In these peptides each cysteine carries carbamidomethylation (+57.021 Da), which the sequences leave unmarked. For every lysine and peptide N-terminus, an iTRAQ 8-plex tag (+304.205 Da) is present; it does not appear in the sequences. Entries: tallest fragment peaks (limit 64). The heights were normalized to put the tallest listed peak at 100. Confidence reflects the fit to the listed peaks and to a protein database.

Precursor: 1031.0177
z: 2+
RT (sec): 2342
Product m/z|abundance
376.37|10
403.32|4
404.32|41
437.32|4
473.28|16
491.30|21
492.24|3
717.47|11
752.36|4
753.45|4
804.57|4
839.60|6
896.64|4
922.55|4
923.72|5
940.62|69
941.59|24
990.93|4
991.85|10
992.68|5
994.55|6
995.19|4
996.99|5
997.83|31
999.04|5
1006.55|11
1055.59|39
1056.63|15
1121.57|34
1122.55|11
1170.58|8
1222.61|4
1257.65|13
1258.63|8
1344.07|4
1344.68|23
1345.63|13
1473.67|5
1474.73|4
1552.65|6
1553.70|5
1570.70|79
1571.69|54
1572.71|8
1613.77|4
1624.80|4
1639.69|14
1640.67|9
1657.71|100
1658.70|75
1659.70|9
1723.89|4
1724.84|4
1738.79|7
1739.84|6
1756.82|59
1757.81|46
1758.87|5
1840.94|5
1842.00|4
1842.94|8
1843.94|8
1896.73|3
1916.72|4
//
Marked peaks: 437.32 y3 | 752.36 y6 | 839.60 y7 | 940.62 y8 | 1055.59 y9 | 1170.58 y10 | 1257.65 y11 | 1344.68 y12 | 1473.67 y13 | 1570.70 y14 | 1657.71 y15 | 404.32 b1 | 491.30 b2 | 717.47 b4 | 804.57 b5 | 1006.55 b7 | 1121.57 b8 | 1222.61 b9 | 1624.80 b13 | 1723.89 b14 | 922.55 y8-H2O | 473.28 b2-H2O | 376.37 a1 | 492.24 b2 iso1 | 941.59 y8 iso1 | 1056.63 y9 iso1 | 1122.55 b8 iso1 | 1258.63 y11 iso1 | 1345.63 y12 iso1 | 1474.73 y13 iso1 | 1571.69 y14 iso1 | 1658.70 y15 iso1 | 1724.84 b14 iso1
ID: VSPESSDDTSTTIVYR
Confidence in the match: near certain
Lower-ranked matches: n/a
Elemental formula: C80[13C]7H141N22[15N]O34
Explained intensity: 71%
Cleavages seen: 12 of 15
From protein: Isoform 2 of Glutaminase kidney isoform, mitochondrial (Gls, P13264-2)
Protein positions: 580-595
Precursor neutral mass: 2060.021 Da
Residues whose order the peaks leave open: T11-I13, Y15-R16

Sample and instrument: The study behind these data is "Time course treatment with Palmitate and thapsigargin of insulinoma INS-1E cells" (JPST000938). The sample under study is from Rattus rattus. Enzymatic digestion was performed using trypsin. Mass spectrometer LTQ Orbitrap Velos, fragmentation CID. Expect fragment mass errors of up to 0.5 m/z.